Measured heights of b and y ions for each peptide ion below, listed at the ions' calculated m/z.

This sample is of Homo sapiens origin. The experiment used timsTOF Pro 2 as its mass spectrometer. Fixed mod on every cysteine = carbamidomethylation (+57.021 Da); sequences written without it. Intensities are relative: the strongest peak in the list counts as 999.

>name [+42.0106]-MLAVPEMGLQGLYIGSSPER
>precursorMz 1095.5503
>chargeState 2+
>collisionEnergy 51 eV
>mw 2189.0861
287.142 : 548 b2
358.180 : 999 b3
401.214 : 107 y3
457.248 : 335 b4
488.246 : 548 y4
575.278 : 349 y5
632.300 : 822 y6
683.343 : 218 b6
745.384 : 130 y7
871.405 : 139 b8
908.447 : 181 y8
984.489 : 46 b9
1021.531 : 56 y9
1078.553 : 158 y10
1169.569 : 246 b11
1206.611 : 237 y11
1319.695 : 177 y12
1376.717 : 251 y13
1507.757 : 102 y14
1636.800 : 256 y15

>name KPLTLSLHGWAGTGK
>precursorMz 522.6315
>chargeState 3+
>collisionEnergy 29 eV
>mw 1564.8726
305.182 : 867 y3
407.204 : 638 y8++
433.241 : 999 y5
463.746 : 156 y9++
507.262 : 602 y10++
553.371 : 253 b5
602.846 : 518 b11++
614.328 : 614 y12++
619.320 : 144 y6
670.870 : 253 y13++
676.341 : 541 y7
719.396 : 819 y14++
753.487 : 132 b7
813.400 : 433 y8
1013.516 : 120 y10
1126.600 : 325 y11
1227.648 : 180 y12
1340.732 : 361 y13

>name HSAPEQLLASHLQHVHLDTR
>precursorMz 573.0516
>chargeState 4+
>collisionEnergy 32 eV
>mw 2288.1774
276.167 : 999 y2
296.135 : 786 b3
325.648 : 861 b6++
504.278 : 244 y4
522.231 : 819 b5
559.807 : 234 y9++
628.336 : 648 y10++
641.337 : 117 y5
650.289 : 425 b6
671.852 : 255 y11++
707.371 : 298 y12++
740.405 : 244 y6
763.373 : 617 b7
763.913 : 617 y13++
877.464 : 797 y7
1005.522 : 117 y8

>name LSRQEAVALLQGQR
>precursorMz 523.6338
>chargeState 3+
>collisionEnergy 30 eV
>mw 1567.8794
243.145 : 71 b4++
357.224 : 161 b3
357.716 : 209 y6++
360.199 : 313 y3
392.719 : 155 b7++
485.283 : 188 b4
488.258 : 814 y4
601.342 : 999 y5
614.326 : 269 b5
685.363 : 363 b6
714.426 : 219 y6
784.431 : 175 b7
785.463 : 390 y7
855.468 : 141 b8
884.531 : 34 y8
968.552 : 77 b9
1081.636 : 34 b10
1212.670 : 34 y11

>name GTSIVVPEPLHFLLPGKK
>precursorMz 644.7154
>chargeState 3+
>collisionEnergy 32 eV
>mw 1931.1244
332.229 : 81 y3
359.193 : 451 b4
429.282 : 540 y4
458.261 : 400 b5
470.292 : 370 y8++
526.834 : 81 y9++
542.366 : 266 y5
557.329 : 89 b6
575.361 : 999 y10++
639.882 : 289 y11++
655.450 : 215 y6
688.408 : 599 y12++
737.943 : 496 y13++
787.477 : 178 y14++
802.519 : 289 y7
939.577 : 348 y8
1052.661 : 710 y9
1149.714 : 370 y10
1278.757 : 74 y11
1375.810 : 74 y12

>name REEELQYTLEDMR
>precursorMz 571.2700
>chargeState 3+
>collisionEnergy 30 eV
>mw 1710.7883
286.151 : 366 b2
306.159 : 285 y2
332.160 : 217 y5++
415.194 : 149 b3
421.186 : 348 y3
544.236 : 999 b4
550.229 : 478 y4
657.320 : 453 b5
663.313 : 496 y5
764.361 : 391 y6
785.379 : 161 b6
927.424 : 254 y7
948.442 : 323 b7
1049.490 : 143 b8

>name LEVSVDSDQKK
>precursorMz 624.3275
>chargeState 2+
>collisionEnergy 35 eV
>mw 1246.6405
243.134 : 539 b2
275.208 : 172 y2
342.202 : 295 b3
403.266 : 214 y3
429.234 : 159 b4
518.293 : 237 y4
605.325 : 704 y5
720.352 : 707 y6
819.421 : 626 y7
845.389 : 81 b8
906.453 : 999 y8
1005.521 : 457 y9
1134.564 : 32 y10

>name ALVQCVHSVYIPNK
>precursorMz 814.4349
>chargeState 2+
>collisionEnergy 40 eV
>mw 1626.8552
358.208 : 999 y3
471.293 : 116 y4
572.286 : 244 b5
634.356 : 244 y5
671.354 : 651 b6
733.424 : 314 y6
808.413 : 349 b7
820.456 : 128 y7
895.445 : 546 b8
957.515 : 685 y8
994.514 : 558 b9
1056.584 : 139 y9
1157.577 : 871 b10
1216.614 : 116 y10
1270.661 : 709 b11
1344.673 : 290 y11
1443.741 : 116 y12
1481.757 : 116 b13

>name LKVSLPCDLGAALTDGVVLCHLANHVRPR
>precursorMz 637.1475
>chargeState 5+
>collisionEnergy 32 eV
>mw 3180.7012
513.786 : 666 b9++
541.371 : 533 b5
550.315 : 333 y9++
630.331 : 616 y10++
686.873 : 433 y11++
736.407 : 183 y12++
814.452 : 216 y14++
922.489 : 999 y16++
962.564 : 166 y8
979.031 : 166 y17++
1225.661 : 183 b12
1570.875 : 400 y13